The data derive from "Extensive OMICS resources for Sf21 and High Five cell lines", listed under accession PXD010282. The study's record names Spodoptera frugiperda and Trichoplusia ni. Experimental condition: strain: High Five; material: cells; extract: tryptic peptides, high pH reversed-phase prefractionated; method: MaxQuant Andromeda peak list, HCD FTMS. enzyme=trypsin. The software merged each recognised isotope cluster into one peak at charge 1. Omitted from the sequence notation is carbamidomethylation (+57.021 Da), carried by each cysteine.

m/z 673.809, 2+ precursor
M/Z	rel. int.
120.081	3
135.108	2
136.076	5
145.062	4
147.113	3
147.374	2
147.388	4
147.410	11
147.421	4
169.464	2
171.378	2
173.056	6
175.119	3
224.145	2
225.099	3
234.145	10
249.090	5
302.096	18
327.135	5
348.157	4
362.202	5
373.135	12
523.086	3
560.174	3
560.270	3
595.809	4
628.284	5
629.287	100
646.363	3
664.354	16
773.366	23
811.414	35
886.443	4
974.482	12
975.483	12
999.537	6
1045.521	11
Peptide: N[Deamidated]GEAYFTDTISK
Posterior probability: 98%
PTMs: deamidation on N1; Theoretical neutral mass: 1345.6038 Da; Bonds covered: 7 of 11; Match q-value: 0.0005; Neutral mass: 1345.603 Da
Labelled peaks: 120.081 -> Imm-F, 136.076 -> Imm-Y, 145.062 -> a2, 147.113 -> y1, 173.056 -> b2, 234.145 -> y2, 302.096 -> b3, 373.135 -> b4, 664.354 -> y6, 811.414 -> y7, 974.482 -> y8, 975.483 -> y8 M+1, 1045.521 -> y9